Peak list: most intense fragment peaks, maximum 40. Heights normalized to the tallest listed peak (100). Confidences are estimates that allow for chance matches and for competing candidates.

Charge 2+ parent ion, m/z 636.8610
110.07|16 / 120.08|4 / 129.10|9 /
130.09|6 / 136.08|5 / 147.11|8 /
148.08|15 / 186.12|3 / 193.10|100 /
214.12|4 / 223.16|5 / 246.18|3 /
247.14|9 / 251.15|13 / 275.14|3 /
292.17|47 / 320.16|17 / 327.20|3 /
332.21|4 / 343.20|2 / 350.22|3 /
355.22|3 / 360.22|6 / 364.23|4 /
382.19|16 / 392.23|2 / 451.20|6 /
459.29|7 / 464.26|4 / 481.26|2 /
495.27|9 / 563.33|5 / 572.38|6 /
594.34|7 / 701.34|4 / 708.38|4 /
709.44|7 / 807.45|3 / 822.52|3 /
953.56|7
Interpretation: (cam)-YVMIHLVNVK
Confidence: 0.75
Measured neutral mass: 1271.707 Da
Interpreted peaks:
y1 147.11
y2 246.18
y3 360.22
y4 459.29
y5 572.38
y6 709.44
y6++ 355.22
y7 822.52
y8 953.56
b2 320.16
b3 451.20
b5 701.34
y1-H2O 129.10
y1-NH3 130.09
y3-NH3 343.20
a1 193.10
a2 292.17
int. VN-CO 186.12
int. VN 214.12
int. IH-CO 223.16
int. IH 251.15
int. LVN 327.20
int. HLV 350.22
int. IHL 364.23
int. MIH 382.19
int. HLVN 464.26
int. VMIH 481.26
int. MIHL 495.27
imm. H 110.07
imm. Y 136.08

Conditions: Organism: Rattus norvegicus. Sample details: method: nanoLC-MS/MS, data-dependent acquisition, label-free. Proteins were digested with trypsin.